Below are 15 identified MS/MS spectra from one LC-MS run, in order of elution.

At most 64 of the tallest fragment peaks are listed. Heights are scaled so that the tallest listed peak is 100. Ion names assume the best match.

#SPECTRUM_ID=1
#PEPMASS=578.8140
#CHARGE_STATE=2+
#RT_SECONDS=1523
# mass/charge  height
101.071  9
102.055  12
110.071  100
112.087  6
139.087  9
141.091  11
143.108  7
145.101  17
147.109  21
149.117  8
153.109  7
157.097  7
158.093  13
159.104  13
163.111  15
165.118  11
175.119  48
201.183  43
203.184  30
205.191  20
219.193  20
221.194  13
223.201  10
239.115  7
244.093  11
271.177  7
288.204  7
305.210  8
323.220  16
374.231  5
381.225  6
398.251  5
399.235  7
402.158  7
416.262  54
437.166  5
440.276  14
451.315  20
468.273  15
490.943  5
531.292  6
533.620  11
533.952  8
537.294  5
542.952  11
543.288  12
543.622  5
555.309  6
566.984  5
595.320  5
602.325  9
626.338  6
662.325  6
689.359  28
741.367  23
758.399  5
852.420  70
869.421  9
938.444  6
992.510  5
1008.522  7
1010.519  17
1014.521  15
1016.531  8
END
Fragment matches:
imm Q	101.071
imm R-NH3	112.087
y1-NH3+	158.093
y1+	175.119
y2-NH3+	271.177
y2+	288.204
cleaved tag	305.210
y3-H2O+	398.251
y3-NH3+	399.235
y3+	416.262
a1+	440.276
b1+	468.273
y4+	531.292
b2-H2O+	537.294
b2+	555.309
y5+	602.325
b3+	626.338
y6+	689.359
b4+	741.367
b5-NH3+	852.420
b5+	869.421
Peptide call: [iTRAQ8plex]-YSADQIR
ID confidence: secure, 99%
Close rivals: none found
Formula: C43[13C]7H81N14[15N]O16 | Calculated mass: 1155.6191 Da | Share of listed intensity explained: 38% | Cleavages seen: 6 of 6 | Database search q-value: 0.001

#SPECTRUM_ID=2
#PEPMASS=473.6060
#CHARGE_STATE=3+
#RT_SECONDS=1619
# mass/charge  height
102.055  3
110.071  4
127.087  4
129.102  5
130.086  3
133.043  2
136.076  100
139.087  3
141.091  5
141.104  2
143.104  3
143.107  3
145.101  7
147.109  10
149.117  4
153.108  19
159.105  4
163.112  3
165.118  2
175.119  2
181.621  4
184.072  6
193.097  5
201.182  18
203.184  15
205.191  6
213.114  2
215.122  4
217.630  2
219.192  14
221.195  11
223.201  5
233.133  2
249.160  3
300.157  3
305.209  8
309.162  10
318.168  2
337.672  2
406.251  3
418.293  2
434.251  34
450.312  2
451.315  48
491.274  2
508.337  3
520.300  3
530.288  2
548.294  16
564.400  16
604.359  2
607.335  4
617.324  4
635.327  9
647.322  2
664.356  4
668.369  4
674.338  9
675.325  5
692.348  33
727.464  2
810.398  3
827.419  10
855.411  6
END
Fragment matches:
imm E	102.055
imm Y	136.076
cleaved tag	305.209
b1+	434.251
y1+	451.315
a2+	520.300
b2-H2O+	530.288
b2+	548.294
y2+	564.400
a3+	607.335
b3+	635.327
a4+	664.356
b4-H2O+	674.338
b4-NH3+	675.325
b4+	692.348
y3+	727.464
a5+	827.419
b5+	855.411
Peptide call: [iTRAQ8plex]-ENSGYLK[iTRAQ8plex]
ID confidence: secure, 99%
Close rivals: none found
Formula: C49[13C]14H103N15[15N]2O19 | Calculated mass: 1417.8027 Da | Share of listed intensity explained: 58% | Cleavages seen: 6 of 6 | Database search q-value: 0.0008

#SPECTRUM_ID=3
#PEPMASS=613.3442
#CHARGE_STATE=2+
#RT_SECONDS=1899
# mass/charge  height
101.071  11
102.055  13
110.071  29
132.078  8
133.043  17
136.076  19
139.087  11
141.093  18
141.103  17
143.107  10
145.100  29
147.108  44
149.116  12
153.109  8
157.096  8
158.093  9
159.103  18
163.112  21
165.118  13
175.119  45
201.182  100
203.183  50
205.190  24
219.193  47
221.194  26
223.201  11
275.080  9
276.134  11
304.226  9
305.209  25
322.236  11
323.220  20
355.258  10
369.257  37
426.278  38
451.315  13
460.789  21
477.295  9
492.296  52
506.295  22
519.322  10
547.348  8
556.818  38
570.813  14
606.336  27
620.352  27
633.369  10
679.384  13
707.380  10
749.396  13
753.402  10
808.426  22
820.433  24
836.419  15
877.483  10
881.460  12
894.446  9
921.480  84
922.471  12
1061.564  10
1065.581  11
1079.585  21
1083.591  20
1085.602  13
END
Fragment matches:
imm Q	101.071
imm E	102.055
y1-NH3+	158.093
y1+	175.119
cleaved tag	305.209
b2+	477.295
b3+	606.336
y5+	620.352
y6+	749.396
b4+	753.402
y7+	820.433
b5+	881.460
Peptide call: [iTRAQ8plex]-TAEFQVAR
ID confidence: probable, 90%
Close rivals: none found
Formula: C47[13C]7H88N15[15N]O16 | Calculated mass: 1224.6769 Da | Share of listed intensity explained: 17% | Cleavages seen: 6 of 7 | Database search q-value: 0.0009 | Protein match: Phenylalanine--tRNA ligase beta subunit (FARSB, A0A8C2NP68) | Species: Capra hircus

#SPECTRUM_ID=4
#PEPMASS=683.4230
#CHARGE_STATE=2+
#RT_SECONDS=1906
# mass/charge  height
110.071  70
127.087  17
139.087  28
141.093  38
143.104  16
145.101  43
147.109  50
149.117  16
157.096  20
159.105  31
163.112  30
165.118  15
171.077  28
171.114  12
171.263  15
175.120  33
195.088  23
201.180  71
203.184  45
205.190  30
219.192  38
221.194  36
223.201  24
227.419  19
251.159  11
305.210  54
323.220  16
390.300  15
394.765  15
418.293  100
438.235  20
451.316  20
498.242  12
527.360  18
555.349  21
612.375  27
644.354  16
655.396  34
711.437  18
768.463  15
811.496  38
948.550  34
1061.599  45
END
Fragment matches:
imm H	110.071
cleaved tag	305.210
a1+	390.300
b1+	418.293
y1+	451.316
a2+	527.360
b2+	555.349
b3+	612.375
y3+	655.396
b4+	711.437
b5+	768.463
y5+	811.496
y6+	948.550
Peptide call: [iTRAQ8plex]-IHGVGFK[iTRAQ8plex]
ID confidence: secure, 98%
Close rivals: none found
Formula: C50[13C]14H104N16[15N]2O14 | Calculated mass: 1364.8390 Da | Share of listed intensity explained: 36% | Cleavages seen: 6 of 6 | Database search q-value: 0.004

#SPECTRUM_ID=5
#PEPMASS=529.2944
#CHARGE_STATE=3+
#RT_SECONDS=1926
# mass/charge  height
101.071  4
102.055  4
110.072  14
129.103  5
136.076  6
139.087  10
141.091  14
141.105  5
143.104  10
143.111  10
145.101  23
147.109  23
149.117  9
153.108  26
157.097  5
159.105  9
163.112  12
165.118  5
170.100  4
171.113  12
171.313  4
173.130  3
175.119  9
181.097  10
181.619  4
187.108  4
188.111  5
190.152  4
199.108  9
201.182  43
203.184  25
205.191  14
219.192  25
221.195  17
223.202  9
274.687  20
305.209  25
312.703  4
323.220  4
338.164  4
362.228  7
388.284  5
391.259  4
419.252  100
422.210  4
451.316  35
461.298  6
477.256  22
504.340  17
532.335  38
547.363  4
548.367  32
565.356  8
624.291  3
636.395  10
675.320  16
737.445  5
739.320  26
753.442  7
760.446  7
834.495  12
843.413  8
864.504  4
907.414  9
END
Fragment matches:
y2++	274.687
cleaved tag	305.209
b1+	362.228
y1+	451.316
b2+	477.256
y2+	548.367
b3+	624.291
b4-CH4SO+	675.320
b4+	739.320
b6-H2O+	907.414
Peptide call: [iTRAQ8plex]-GDM[Oxidation]DVSLPK[iTRAQ8plex]
ID confidence: secure, 99%
Close rivals: none found
Formula: C54[13C]14H116N16[15N]2O22S | Calculated mass: 1584.8643 Da | Share of listed intensity explained: 23% | Cleavages seen: 6 of 8 | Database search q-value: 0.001 | Protein match: AHNAK nucleoprotein (AHNAK, A0A452EQJ4) | Species: Capra hircus
Looks chimeric with: [iTRAQ8plex]-NILDSK[iTRAQ8plex]PTANK[iTRAQ8plex], 4+, precursor 529.07. Ions: b2+ 532.335, y2+ 565.356, y3+ 636.395, y4+ 737.445, b4+ 760.446, y5+ 834.495

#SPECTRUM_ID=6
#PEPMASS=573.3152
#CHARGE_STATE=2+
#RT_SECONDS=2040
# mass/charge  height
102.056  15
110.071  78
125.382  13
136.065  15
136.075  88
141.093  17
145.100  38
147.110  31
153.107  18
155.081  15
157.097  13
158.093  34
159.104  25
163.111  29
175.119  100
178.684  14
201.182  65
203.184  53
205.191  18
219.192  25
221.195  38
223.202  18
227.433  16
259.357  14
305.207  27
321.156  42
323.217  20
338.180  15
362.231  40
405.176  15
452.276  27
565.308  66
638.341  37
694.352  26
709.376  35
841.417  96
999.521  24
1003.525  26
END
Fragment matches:
imm E	102.056
imm Y	136.075
y1-NH3+	158.093
y1+	175.119
y2-NH3+	321.156
y2+	338.180
b1+	452.276
y5+	565.308
b3+	638.341
y6+	694.352
b4+	709.376
Peptide call: [iTRAQ8plex]-FEGAVYR
ID confidence: secure, 98%
Close rivals: none found
Formula: C46[13C]7H80N13[15N]O14 | Calculated mass: 1144.6184 Da | Share of listed intensity explained: 38% | Cleavages seen: 6 of 6 | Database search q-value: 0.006

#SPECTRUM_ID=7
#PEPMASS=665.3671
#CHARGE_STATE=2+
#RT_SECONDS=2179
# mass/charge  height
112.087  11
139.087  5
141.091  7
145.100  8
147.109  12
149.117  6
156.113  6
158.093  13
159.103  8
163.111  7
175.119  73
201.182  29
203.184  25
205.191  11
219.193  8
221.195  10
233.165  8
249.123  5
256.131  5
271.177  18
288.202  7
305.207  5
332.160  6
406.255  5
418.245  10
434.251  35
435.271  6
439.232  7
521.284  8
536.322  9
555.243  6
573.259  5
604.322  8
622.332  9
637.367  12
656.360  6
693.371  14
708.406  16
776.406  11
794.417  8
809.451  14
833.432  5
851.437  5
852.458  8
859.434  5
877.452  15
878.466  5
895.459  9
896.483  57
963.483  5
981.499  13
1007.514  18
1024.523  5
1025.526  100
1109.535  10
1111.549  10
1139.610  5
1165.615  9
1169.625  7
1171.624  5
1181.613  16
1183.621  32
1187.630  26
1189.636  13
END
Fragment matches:
imm R-NH3	112.087
y1-NH3+	158.093
y1+	175.119
int(TF)	249.123
y2-NH3+	271.177
y2+	288.202
a1+	406.255
y3-NH3+	418.245
b1+	434.251
y3+	435.271
b2+	521.284
y4+	536.322
b3-H2O+	604.322
b3+	622.332
y5+	637.367
p-H2O++	656.360
b4+	693.371
y6+	708.406
b5-H2O+	776.406
b5+	794.417
y7+	809.451
b6-H2O+	877.452
y8-H2O+	878.466
b6+	895.459
y8+	896.483
b7-H2O+	1024.523
Peptide call: [iTRAQ8plex]-ESTATTFLR
ID confidence: secure, 99%
Close rivals: none found
Formula: C51[13C]7H96N15[15N]O19 | Calculated mass: 1328.7243 Da | Share of listed intensity explained: 45% | Cleavages seen: 8 of 8 | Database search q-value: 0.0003

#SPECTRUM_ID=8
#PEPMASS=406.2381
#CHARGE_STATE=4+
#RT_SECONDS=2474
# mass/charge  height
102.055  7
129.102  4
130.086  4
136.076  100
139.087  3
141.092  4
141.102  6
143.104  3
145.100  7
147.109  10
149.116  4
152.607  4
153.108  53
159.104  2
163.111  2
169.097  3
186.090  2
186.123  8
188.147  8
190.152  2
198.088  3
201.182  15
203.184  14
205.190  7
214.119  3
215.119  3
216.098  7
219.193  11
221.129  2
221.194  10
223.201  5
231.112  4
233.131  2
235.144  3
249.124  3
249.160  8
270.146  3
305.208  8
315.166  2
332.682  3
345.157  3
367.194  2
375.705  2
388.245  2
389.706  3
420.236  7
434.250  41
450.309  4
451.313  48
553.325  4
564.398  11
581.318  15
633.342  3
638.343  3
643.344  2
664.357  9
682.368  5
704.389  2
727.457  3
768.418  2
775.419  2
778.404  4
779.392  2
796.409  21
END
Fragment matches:
imm E	102.055
imm Y	136.076
int(TN)	216.098
cleaved tag	305.208
int(TNV)	315.166
b1+	434.250
y1+	451.313
a2+	553.325
y2+	564.398
b2+	581.318
b3-H2O+	664.357
b3+	682.368
y3+	727.457
b4-H2O+	778.404
b4+	796.409
Peptide call: [iTRAQ8plex]-EFTNVYIK[iTRAQ8plex]
ID confidence: secure, 99%
Close rivals: none found
Formula: C62[13C]14H120N16[15N]2O20 | Calculated mass: 1620.9337 Da | Share of listed intensity explained: 51% | Cleavages seen: 7 of 7 | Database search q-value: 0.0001

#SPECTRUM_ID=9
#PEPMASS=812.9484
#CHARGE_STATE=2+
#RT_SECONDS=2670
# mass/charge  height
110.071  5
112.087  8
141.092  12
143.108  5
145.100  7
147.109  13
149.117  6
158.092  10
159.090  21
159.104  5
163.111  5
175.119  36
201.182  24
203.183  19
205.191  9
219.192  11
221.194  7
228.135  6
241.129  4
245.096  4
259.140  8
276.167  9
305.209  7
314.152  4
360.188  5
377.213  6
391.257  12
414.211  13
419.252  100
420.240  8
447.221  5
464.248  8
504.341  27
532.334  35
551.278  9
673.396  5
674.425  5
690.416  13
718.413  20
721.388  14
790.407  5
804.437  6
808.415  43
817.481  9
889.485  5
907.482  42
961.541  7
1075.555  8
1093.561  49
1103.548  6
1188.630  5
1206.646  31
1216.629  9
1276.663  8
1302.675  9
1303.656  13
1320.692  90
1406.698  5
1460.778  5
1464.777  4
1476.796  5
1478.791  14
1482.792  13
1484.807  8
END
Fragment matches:
imm R-NH3	112.087
y1-NH3+	158.092
imm W	159.090
y1+	175.119
y2-NH3+	259.140
y2+	276.167
cleaved tag	305.209
y3-NH3+	360.188
y3+	377.213
a1+	391.257
b1+	419.252
y4-NH3+	447.221
y4+	464.248
a2+	504.341
b2+	532.334
y5+	551.278
a3+	690.416
b3+	718.413
y7+	721.388
y8-H2O+	790.407
p-NH3++	804.437
y8+	808.415
b4+	817.481
y9+	907.482
b6+	961.541
y10-H2O+	1075.555
y10+	1093.561
y11-H2O+	1188.630
y11+	1206.646
Peptide call: [iTRAQ8plex]-NLWVSGLSSTTR
ID confidence: secure, 99%
Close rivals: none found
Formula: C64[13C]7H117N20[15N]O22 | Calculated mass: 1623.8887 Da | Share of listed intensity explained: 60% | Cleavages seen: 11 of 11 | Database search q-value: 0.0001

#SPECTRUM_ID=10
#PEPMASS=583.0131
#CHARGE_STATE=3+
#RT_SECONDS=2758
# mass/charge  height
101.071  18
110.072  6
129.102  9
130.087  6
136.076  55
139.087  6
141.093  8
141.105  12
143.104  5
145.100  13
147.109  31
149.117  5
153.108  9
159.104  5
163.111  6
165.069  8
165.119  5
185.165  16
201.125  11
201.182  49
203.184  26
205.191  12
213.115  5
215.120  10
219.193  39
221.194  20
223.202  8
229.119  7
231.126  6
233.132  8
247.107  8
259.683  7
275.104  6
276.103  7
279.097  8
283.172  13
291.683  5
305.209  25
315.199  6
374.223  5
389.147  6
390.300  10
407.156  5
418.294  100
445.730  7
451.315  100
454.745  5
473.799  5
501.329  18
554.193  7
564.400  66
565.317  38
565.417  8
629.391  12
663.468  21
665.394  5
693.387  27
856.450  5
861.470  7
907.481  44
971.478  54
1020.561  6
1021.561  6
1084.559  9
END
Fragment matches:
imm Q	101.071
imm Y	136.076
int(DI)	229.119
int(YD)	279.097
cleaved tag	305.209
a1+	390.300
int(QYD)	407.156
b1+	418.294
y1+	451.315
b2-CH4SO+	501.329
y2+	564.400
b3-CH4SO+	629.391
y3+	663.468
a3+	665.394
b3+	693.387
b4+	856.450
b5-CH4SO+	907.481
b5+	971.478
b6-CH4SO+	1020.561
b6-CH4SO+ 13C	1021.561
b6+	1084.559
Peptide call: [iTRAQ8plex]-LM[Oxidation]QYDIVIK[iTRAQ8plex]
ID confidence: secure, 99%
Close rivals: none found
Formula: C66[13C]14H135N17[15N]2O21S | Calculated mass: 1746.0211 Da | Share of listed intensity explained: 55% | Cleavages seen: 7 of 8 | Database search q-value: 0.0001

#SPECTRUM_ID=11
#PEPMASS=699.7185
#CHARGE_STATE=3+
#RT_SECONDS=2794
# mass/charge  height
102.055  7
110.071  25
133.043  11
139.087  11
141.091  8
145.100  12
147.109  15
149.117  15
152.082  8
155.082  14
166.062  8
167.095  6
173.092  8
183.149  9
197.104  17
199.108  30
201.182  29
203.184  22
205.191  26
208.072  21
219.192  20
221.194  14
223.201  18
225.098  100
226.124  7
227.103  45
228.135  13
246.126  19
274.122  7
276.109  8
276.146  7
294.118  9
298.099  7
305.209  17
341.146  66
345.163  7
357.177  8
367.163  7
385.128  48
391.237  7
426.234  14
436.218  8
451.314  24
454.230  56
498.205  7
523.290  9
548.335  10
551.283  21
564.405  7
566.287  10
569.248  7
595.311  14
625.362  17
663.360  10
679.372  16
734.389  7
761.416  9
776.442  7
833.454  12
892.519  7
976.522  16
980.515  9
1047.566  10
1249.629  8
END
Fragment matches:
imm C(cam)	133.043
y1+	451.314
y2+	564.405
b2+	566.287
b3+	679.372
b4+	776.442
b5+	833.454
y5+	892.519
b6+	980.515
Peptide call: [iTRAQ8plex]-TC[Carbamidomethyl]LPGFPGAPC[Carbamidomethyl]AIK[iTRAQ8plex]
ID confidence: probable, 90%
Close rivals: none found
Formula: C80[13C]14H153N23[15N]2O24S2 | Calculated mass: 2096.1372 Da | Share of listed intensity explained: 10% | Cleavages seen: 8 of 13 | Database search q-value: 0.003 | Protein match: Host cell factor C1 (HCFC1, A0A452DLE3) | Species: Capra hircus

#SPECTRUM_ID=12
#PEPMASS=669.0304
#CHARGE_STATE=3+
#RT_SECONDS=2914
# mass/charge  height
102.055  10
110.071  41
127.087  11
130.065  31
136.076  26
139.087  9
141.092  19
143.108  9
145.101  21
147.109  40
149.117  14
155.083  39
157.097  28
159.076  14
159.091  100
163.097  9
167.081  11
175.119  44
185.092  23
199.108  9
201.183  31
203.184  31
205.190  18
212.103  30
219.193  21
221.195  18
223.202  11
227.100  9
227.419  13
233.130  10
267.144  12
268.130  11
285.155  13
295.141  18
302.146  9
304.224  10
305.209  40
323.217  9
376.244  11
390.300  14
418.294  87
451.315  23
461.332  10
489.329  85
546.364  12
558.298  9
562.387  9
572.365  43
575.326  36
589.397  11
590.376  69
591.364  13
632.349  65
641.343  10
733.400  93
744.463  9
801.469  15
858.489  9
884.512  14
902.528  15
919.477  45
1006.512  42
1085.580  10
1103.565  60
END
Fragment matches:
int(PG-CO)	127.087
int(PG)	155.083
int(PS-CO)	157.097
int(GT)	159.076
imm W	159.091
int(PS-H2O)	167.081
y1+	175.119
int(PS)	185.092
int(TP)	199.108
int(PGG)	212.103
a1+	390.300
b1+	418.294
a2+	461.332
b2+	489.329
y5-NH3+	558.298
a3+	562.387
b3-H2O+	572.365
y5+	575.326
b3+	590.376
y6+	632.349
y7+	733.400
b5+	744.463
b6+	801.469
b7-H2O+	884.512
b7+	902.528
y8+	919.477
y9+	1006.512
y10+	1103.565
Peptide call: [iTRAQ8plex]-LATPGGTPSWTGPGFVR
ID confidence: secure, 99%
Close rivals: none found
Formula: C85[13C]7H141N24[15N]O25 | Calculated mass: 2004.0736 Da | Share of listed intensity explained: 63% | Cleavages seen: 12 of 16 | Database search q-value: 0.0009

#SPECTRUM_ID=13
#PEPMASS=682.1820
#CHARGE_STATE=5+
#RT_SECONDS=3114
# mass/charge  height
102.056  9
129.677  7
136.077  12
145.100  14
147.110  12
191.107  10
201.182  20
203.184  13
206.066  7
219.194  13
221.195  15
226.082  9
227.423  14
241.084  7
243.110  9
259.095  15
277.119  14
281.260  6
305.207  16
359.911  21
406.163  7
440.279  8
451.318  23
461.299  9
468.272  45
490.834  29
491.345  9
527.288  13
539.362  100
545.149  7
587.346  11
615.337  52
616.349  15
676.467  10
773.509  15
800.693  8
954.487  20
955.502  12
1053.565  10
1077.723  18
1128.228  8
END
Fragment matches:
imm E	102.056
imm Y	136.077
int(FE)	277.119
y4+++	359.911
a1+	440.279
y1+	451.318
b1+	468.272
y3++	490.834
y4++	539.362
a2+	587.346
b2+	615.337
b6+	954.487
b7+	1053.565
y4+	1077.723
Peptide call: [iTRAQ8plex]-YFPAGNVVNQGFFEENVLPPK[iTRAQ8plex]K[iTRAQ8plex]
ID confidence: probable, 90%
Close rivals: none found
Formula: C139[13C]21H244N37[15N]3O41 | Calculated mass: 3405.8853 Da | Share of listed intensity explained: 55% | Cleavages seen: 7 of 21 | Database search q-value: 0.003 | Protein match: Golgi-associated plant pathogenesis-related protein 1 (GLIPR2, A0A452FMD5) | Species: Capra hircus

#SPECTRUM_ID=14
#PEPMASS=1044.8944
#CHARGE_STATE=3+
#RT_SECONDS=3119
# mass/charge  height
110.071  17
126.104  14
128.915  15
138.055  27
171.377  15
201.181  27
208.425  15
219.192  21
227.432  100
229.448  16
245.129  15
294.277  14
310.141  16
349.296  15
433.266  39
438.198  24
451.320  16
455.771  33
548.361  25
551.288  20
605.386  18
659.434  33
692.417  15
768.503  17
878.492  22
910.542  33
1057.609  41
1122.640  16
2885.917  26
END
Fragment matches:
imm H	110.071
b1+	433.266
y1+	451.320
b5++	455.771
y2+	548.361
y3+	605.386
b3+	659.434
y4+	692.417
y5+	878.492
b5+	910.542
b6+	1057.609
y7+	1122.640
Peptide call: [iTRAQ8plex]-QLLHNFPPDQLTSSGAPFWSGPK[iTRAQ8plex]
ID confidence: probable, 90%
Close rivals: none found
Formula: C131[13C]14H218N36[15N]2O39 | Calculated mass: 3131.6654 Da | Share of listed intensity explained: 44% | Cleavages seen: 10 of 22 | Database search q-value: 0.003 | Protein match: Ubiquitin-like modifier-activating enzyme 1 (UBA1, A0A452FHX6) | Species: Capra hircus

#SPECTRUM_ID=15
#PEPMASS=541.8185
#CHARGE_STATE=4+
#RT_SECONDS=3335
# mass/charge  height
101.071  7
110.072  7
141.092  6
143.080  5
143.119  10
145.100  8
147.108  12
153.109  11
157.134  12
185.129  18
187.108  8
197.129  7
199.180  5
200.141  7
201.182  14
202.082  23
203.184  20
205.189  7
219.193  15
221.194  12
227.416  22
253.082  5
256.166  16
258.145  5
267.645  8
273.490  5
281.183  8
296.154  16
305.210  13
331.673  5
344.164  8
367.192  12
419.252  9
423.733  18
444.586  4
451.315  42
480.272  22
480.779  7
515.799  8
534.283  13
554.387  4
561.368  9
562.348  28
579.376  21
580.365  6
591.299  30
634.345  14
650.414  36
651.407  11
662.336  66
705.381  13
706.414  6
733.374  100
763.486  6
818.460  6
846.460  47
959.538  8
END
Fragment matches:
imm Q	101.071
int(AA)	143.080
int(AI-CO)	157.134
int(AI)	185.129
int(VS)	187.108
int(SN)	202.082
int(AAI)	256.166
int(AVS)	258.145
cleaved tag	305.210
b1+	419.252
y1+	451.315
b2+	534.283
y2-NH3+	562.348
y2+	579.376
b3+	591.299
a4+	634.345
y3+	650.414
b4+	662.336
a5+	705.381
b5+	733.374
y4+	763.486
a6+	818.460
b6+	846.460
b7+	959.538
Peptide call: [iTRAQ8plex]-NDGAAILAAVSNIAQK[iTRAQ8plex]
ID confidence: secure, 99%
Close rivals: none found
Formula: C80[13C]14H162N26[15N]2O29 | Calculated mass: 2163.2473 Da | Share of listed intensity explained: 62% | Cleavages seen: 11 of 15 | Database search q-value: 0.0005

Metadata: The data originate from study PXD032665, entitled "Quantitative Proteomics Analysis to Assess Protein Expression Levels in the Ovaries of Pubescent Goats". The material is from Capra hircus. Sample details: strain: Anhui white goat; material: ovary; itraq mix: prepubertal and pubertal ovaries. Digest: trypsin. Acquired on Q Exactive HF.